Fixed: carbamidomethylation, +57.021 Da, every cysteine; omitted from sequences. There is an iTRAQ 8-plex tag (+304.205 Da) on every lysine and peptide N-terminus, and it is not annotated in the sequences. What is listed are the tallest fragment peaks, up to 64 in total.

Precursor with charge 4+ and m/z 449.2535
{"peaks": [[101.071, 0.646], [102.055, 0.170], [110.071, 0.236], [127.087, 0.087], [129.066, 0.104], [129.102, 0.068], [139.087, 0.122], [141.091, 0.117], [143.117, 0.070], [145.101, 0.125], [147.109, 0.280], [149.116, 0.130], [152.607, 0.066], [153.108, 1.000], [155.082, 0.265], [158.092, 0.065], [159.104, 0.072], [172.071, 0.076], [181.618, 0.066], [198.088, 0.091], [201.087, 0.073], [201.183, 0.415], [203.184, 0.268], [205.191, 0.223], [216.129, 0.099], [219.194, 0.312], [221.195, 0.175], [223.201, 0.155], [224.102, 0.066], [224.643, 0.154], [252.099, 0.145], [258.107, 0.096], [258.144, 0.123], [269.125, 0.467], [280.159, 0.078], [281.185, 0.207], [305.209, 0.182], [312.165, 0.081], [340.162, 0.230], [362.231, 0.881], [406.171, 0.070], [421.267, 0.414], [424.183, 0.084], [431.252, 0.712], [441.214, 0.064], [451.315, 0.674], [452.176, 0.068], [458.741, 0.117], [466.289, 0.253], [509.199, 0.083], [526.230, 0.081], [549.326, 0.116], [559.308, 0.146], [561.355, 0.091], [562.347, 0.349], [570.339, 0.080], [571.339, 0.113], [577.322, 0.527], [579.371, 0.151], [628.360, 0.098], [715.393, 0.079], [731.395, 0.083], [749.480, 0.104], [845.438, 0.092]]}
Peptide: GSQPGNAEGLQK, 99%
Mods: only the fixed ones; Calculated monoisotopic mass: 1792.9893 Da; Precursor error: -2.4 ppm; Matched intensity: 47%
Ion assignments:
101.07 imm(Q)
102.06 imm(E)
258.11 internal AEG
269.13 internal PGN
305.21 cleaved tag
340.16 internal PGNA
362.23 b1
421.27 a2
431.25 b2-H2O
451.32 y1
549.33 a3
559.31 b3-H2O
562.35 y2-NH3
577.32 b3
579.37 y2
731.40 b5
749.48 y4
845.44 b6

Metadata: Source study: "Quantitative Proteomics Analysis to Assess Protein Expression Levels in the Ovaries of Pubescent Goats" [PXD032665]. The biological material was derived from Capra hircus. Experimental condition: strain: Anhui white goat; material: ovary; itraq mix: prepubertal and pubertal ovaries. The peptides result from digestion with trypsin. Analysis was carried out on Q Exactive HF.